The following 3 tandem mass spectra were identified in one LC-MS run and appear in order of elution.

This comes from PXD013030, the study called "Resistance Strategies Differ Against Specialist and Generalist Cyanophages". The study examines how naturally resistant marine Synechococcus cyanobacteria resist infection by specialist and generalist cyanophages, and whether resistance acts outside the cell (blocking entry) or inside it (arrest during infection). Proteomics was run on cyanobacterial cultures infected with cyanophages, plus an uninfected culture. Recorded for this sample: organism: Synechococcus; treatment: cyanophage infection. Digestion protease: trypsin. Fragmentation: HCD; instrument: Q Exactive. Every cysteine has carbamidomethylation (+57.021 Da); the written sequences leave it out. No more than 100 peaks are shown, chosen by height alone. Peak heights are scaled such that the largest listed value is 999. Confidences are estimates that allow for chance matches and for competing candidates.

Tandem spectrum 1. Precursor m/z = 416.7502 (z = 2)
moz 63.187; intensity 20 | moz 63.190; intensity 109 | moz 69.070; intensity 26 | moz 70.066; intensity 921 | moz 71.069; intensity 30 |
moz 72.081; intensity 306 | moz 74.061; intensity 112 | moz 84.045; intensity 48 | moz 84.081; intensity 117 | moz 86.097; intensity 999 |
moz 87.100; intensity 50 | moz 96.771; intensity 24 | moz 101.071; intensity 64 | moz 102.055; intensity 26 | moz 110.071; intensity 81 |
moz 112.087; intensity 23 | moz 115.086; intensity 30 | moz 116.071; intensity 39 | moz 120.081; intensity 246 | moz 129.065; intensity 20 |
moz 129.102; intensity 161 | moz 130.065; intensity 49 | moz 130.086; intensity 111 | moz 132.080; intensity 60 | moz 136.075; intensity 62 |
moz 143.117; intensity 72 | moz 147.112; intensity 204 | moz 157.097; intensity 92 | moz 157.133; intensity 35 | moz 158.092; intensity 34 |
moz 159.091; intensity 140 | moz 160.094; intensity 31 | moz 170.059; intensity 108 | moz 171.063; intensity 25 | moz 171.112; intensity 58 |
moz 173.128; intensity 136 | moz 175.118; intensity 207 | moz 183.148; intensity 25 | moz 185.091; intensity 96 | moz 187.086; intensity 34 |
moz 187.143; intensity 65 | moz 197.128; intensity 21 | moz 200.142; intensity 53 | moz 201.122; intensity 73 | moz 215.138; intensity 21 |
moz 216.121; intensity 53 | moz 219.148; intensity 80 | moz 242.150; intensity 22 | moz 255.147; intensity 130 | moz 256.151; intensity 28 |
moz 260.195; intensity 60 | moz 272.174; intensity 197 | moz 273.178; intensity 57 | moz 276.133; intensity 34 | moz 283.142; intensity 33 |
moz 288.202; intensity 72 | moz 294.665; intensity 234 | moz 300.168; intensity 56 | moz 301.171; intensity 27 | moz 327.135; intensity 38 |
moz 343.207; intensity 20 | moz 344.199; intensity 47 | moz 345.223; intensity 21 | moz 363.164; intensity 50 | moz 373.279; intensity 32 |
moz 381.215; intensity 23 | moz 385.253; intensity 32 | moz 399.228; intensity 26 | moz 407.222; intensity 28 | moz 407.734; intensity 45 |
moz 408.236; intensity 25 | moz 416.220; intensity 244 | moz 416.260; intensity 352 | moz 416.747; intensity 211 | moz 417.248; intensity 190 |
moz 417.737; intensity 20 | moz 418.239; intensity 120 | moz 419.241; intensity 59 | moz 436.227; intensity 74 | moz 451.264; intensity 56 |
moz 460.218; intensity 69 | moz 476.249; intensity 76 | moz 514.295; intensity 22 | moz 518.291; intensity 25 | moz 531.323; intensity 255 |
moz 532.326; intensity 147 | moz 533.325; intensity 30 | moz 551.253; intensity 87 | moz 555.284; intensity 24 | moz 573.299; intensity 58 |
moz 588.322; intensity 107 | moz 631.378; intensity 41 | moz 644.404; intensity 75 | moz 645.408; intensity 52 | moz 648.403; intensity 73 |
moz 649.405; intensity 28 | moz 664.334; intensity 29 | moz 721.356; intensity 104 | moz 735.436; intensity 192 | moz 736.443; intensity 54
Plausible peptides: {"PSFQLIK": "confident, 99%"}
Neutral mass: 831.486 Da | Order not shown by the fragments: F3-Q4
Peak identities: imm P = 70.066, imm P isotope = 71.069, imm Q-NH3 = 84.045, imm K-NH3 = 84.081, imm L/I = 86.097, imm L/I isotope = 87.100, imm Q = 101.071, imm F = 120.081, y1-H2O = 129.102, y1-NH3 = 130.086, y1 = 147.112, a2 = 157.097, b2 = 185.091, int QL = 242.150, y2 = 260.195, int FQ = 276.133, int SFQ = 363.164, y3 = 373.279, p^2 = 416.747, p^2 isotope = 417.248, b4 = 460.218, int SFQL = 476.249, b5-H2O = 555.284, b5 = 573.299, y5-NH3 = 631.378, y5 = 648.403, y5 isotope = 649.405, y6 = 735.436, y6 isotope = 736.443

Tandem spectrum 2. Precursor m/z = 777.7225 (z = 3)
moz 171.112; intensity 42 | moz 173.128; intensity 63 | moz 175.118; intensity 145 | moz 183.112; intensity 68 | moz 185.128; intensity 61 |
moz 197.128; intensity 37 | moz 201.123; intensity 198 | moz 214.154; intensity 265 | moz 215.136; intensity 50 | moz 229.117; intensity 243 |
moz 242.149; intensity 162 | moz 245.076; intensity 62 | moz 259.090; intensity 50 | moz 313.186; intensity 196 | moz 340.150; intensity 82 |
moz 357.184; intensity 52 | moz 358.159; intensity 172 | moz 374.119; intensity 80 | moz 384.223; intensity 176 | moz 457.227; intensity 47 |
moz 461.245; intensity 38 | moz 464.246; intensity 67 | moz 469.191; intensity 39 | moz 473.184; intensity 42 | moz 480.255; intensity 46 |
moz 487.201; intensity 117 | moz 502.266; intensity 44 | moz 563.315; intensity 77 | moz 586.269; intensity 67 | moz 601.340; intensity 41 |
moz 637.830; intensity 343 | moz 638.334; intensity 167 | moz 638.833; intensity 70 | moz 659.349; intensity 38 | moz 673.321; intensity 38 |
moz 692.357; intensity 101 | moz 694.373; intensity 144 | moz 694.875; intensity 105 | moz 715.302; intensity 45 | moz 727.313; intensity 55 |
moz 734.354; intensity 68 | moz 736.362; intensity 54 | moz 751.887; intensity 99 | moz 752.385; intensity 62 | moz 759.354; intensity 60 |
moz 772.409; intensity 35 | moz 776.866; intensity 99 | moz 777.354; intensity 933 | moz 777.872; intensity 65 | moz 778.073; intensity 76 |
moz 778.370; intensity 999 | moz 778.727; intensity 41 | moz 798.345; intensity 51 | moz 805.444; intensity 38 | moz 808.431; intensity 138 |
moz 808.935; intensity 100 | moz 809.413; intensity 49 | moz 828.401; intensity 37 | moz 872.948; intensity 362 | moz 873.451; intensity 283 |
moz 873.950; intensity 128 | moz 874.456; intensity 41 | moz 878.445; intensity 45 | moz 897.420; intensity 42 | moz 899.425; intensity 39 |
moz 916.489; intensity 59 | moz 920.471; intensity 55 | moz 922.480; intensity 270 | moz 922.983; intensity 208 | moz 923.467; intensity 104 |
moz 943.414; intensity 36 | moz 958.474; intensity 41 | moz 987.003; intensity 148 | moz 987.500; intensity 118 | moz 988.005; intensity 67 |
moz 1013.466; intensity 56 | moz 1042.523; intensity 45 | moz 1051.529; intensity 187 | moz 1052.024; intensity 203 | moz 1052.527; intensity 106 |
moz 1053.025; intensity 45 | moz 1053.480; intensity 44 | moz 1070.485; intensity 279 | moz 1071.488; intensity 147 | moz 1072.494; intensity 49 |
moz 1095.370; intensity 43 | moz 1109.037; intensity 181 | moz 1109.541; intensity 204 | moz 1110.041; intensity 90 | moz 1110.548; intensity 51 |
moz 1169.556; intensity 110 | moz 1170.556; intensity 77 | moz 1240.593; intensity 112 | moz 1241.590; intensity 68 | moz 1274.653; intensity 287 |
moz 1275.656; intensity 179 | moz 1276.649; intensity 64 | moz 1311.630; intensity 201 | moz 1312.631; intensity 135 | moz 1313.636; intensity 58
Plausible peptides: {"IDQ[Deamidated]EVELDIPEKDLEVTTSR isolated at M+1": "fairly confident, 90%"}
Neutral mass: 2330.146 Da (M+1 peak) | Order not shown by the fragments: P10-K12, T17-S19
Peak identities: y1 = 175.118, a2 = 201.123, b2 = 229.117, int DQ[Deamidated] = 245.076, int Q[Deamidated]E = 259.090, b3-H2O = 340.150, b3 = 358.159, int DQ[Deamidated]E = 374.119, int VELD = 457.227, y4 = 464.246, b4-H2O = 469.191, int DQ[Deamidated]EV = 473.184, b4 = 487.201, y5 = 563.315, b5 = 586.269, y11^2 = 637.830, y11^2 isotope = 638.334, y11^2 2nd isotope = 638.833, y6 = 692.357, y12^2 = 694.373, y12^2 isotope = 694.875, b6 = 715.302, y13^2 = 751.887, y13^2 isotope = 752.385, y7 = 805.444, y14^2 = 808.431, y14^2 isotope = 808.935, b7 = 828.401, y15^2 = 872.948, y15^2 isotope = 873.451, y15^2 2nd isotope = 873.950, y15^2 3rd isotope = 874.456, y8 = 920.471, y16^2 = 922.480, y16^2 isotope = 922.983, b8 = 943.414, y17^2 = 987.003, y17^2 isotope = 987.500, y17^2 2nd isotope = 988.005, y18-H2O^2 = 1042.523, y18^2 = 1051.529, y18^2 isotope = 1052.024, y18^2 2nd isotope = 1052.527, y18^2 3rd isotope = 1053.025, y19^2 = 1109.037, y19^2 isotope = 1109.541, y19^2 2nd isotope = 1110.041, y19^2 3rd isotope = 1110.548, y11 = 1274.653, y11 isotope = 1275.656, y11 2nd isotope = 1276.649

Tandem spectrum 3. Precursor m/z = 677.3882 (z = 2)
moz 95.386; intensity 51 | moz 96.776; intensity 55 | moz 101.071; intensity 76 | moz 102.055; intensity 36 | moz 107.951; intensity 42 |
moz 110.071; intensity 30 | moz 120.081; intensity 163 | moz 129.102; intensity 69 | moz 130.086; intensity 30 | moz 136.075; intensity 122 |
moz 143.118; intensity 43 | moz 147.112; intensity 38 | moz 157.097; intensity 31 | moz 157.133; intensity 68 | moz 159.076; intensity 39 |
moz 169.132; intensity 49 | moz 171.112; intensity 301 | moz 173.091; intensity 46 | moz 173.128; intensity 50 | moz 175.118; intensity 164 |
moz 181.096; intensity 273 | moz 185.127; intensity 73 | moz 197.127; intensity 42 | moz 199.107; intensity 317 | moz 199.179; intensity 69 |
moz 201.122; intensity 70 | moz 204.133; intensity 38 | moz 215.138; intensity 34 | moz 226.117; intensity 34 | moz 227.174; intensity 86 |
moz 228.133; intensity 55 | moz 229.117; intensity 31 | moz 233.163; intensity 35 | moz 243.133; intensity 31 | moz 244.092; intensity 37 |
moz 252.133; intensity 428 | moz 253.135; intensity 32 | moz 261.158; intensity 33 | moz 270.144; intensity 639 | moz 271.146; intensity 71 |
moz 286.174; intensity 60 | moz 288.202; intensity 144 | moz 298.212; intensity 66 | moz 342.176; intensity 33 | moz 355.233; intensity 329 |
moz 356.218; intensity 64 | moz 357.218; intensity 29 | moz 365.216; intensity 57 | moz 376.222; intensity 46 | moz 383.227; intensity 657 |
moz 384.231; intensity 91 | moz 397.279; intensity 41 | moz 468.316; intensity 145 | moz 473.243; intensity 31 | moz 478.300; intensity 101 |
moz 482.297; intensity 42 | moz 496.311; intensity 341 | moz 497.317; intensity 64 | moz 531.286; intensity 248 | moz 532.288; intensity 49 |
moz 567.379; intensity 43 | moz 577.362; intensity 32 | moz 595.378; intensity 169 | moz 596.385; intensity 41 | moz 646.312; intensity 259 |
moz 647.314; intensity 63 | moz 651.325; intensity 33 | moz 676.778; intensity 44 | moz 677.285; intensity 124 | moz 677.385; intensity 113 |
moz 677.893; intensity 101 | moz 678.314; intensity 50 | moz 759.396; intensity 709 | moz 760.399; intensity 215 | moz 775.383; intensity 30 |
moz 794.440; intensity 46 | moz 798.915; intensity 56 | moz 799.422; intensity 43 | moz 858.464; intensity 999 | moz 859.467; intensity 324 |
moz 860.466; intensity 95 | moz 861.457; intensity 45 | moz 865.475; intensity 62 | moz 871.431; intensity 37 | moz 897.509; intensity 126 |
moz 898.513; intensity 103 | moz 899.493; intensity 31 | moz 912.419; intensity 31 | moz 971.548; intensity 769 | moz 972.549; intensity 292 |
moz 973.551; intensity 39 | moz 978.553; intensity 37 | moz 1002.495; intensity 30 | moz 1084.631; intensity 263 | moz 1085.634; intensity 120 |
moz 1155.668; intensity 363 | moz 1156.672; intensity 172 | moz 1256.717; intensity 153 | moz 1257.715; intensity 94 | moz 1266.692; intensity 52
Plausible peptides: {"PTALLVIDNELR": "confident, 99%"}
Neutral mass: 1352.762 Da | Order not shown by the fragments: N9-E10
Peak identities: imm E = 102.055, int AL-CO = 157.133, a2 = 171.112, int TA = 173.091, y1 = 175.118, b2-H2O = 181.096, int AL = 185.127, b2 = 199.107, int LL-CO = 199.179, int ID-CO = 201.122, int EL-CO = 215.138, int LL = 227.174, int ID = 229.117, int EL = 243.133, int NE = 244.092, b3-H2O = 252.133, b3-H2O isotope = 253.135, b3 = 270.144, b3 isotope = 271.146, int TAL = 286.174, y2 = 288.202, int ALL = 298.212, a4 = 355.233, b4-H2O = 365.216, b4 = 383.227, b4 isotope = 384.231, int ALLV = 397.279, a5 = 468.316, b5-H2O = 478.300, b5 = 496.311, b5 isotope = 497.317, y4 = 531.286, y4 isotope = 532.288, b6 = 595.378, b6 isotope = 596.385, y5 = 646.312, y5 isotope = 647.314, p^2 = 677.385, p^2 isotope = 677.893, y6 = 759.396, y6 isotope = 760.399, y7 = 858.464, y7 isotope = 859.467, y7 2nd isotope = 860.466, y8 = 971.548, y8 isotope = 972.549, y8 2nd isotope = 973.551, y9 = 1084.631, y9 isotope = 1085.634, y10 = 1155.668, y10 isotope = 1156.672, y11 = 1256.717, y11 isotope = 1257.715